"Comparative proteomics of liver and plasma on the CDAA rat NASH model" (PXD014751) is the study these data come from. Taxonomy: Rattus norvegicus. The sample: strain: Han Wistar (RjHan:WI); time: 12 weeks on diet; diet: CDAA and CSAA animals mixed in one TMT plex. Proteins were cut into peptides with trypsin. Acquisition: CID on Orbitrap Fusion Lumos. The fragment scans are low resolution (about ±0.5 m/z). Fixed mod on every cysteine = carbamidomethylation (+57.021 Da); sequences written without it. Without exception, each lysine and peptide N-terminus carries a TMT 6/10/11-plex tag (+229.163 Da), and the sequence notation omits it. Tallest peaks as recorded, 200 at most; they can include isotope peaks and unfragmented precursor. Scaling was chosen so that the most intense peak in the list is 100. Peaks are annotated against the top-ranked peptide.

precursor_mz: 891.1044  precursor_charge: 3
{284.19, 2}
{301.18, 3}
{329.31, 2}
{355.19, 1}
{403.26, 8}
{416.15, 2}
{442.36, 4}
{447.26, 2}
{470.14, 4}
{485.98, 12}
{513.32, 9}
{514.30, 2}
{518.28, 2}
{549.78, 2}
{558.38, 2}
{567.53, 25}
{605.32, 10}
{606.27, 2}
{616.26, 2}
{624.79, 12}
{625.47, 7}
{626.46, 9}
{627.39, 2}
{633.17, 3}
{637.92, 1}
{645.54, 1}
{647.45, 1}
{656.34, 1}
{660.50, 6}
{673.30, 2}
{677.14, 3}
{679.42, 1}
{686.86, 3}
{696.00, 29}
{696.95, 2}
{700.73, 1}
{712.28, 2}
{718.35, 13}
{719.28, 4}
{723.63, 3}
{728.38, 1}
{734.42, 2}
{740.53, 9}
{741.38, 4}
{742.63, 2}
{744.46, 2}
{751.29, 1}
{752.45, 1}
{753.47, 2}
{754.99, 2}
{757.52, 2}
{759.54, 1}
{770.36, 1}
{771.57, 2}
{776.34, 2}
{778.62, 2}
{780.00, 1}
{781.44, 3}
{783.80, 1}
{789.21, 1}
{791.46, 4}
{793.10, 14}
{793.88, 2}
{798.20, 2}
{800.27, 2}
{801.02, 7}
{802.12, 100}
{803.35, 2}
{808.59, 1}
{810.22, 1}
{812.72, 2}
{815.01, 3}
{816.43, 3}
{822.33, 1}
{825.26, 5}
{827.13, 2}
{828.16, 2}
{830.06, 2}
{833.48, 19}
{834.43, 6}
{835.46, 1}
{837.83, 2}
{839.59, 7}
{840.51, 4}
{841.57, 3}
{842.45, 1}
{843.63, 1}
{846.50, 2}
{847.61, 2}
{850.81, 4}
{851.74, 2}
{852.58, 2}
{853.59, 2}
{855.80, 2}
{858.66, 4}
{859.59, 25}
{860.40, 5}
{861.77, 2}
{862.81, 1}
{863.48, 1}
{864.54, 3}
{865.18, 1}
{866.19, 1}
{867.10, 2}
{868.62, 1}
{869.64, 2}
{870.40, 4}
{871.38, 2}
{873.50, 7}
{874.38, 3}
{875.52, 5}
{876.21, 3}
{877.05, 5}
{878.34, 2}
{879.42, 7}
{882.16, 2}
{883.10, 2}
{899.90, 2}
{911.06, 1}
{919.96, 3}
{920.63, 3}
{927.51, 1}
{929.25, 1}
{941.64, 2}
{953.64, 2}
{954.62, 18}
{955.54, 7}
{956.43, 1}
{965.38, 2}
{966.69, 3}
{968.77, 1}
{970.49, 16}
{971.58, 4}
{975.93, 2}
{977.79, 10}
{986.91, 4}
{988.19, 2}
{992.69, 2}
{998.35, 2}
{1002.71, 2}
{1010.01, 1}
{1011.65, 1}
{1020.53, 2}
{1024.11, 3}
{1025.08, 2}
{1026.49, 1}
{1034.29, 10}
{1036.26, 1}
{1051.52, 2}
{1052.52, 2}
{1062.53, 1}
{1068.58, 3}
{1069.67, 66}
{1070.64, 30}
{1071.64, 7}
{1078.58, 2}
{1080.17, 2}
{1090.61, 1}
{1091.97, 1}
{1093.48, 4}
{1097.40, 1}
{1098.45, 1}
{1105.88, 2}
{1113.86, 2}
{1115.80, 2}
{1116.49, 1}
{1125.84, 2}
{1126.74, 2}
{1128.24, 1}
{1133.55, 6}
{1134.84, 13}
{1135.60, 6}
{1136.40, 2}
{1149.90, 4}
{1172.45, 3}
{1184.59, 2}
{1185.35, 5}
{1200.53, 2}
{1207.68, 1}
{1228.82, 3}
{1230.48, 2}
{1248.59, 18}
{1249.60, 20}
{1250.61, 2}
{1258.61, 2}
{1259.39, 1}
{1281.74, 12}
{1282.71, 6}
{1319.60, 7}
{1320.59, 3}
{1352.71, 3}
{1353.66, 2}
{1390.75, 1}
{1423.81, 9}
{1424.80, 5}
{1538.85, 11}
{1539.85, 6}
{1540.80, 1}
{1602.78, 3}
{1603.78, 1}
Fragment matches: y3 +VER at 403.26, y4 +D at 518.28, y5 +S at 605.32, y6 +I at 718.35, y7 +D at 833.48, y8 +H at 970.49, y8++ at 485.98, y9 +Y at 1133.55, y10 +N[Deamidated] at 1248.59, y10++ at 624.79, y11 +A at 1319.60, y11++ at 660.50, y12++ +A at 696.00, y13++ +D at 753.47, y14 +P at 1602.78, y14++ at 802.12, y15++ +D at 859.59, b1 +V at 329.31, b2 +I at 442.36, b3 +A at 513.32, b4 +I at 626.46, b5 +N at 740.53, b6 +V at 839.59, b7 +D at 954.62, b8 +D at 1069.67, b10 +PD at 1281.74, b11 +A at 1352.71, b12 +A at 1423.81, b13 +N[Deamidated] at 1538.85, b15++ +YH at 919.96, b16++ +D at 977.79, b17++ +I at 1034.29, b19++ +SD at 1134.84, b21++ +VE at 1249.60, y7-NH3 at 816.43, y14-H2O++ at 793.10, y9++ or y15-H2O+++ at 567.53, b3 M+1 at 514.30, y5 M+1 at 606.27, b4 M+1 at 627.39, y6 M+1 at 719.28, b5 M+1 at 741.38, y7 M+1 at 834.43, b6 M+1 at 840.51, b7 M+1 at 955.54, y8 M+1 at 971.58, b8 M+1 at 1070.64, b10 M+1 at 1282.71, y11 M+1 at 1320.59, b11 M+1 at 1353.66, b12 M+1 at 1424.80, b13 M+1 at 1539.85, y14 M+1 at 1603.78
Proposed sequence: VIAINVDDPDAAN[Deamidated]YHDISDVER
Confidence: 0.99
Mods: deamidation on N13
Calculated mass: 2670.2976 Da
Mass error: -2.3 ppm
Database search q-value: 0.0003
Protein match: inorganic diphosphatase (Ppa1, Q499R7)
Protein positions: 198-219
Protein's organism: Rattus norvegicus
Stretches of unproven order: V20-E21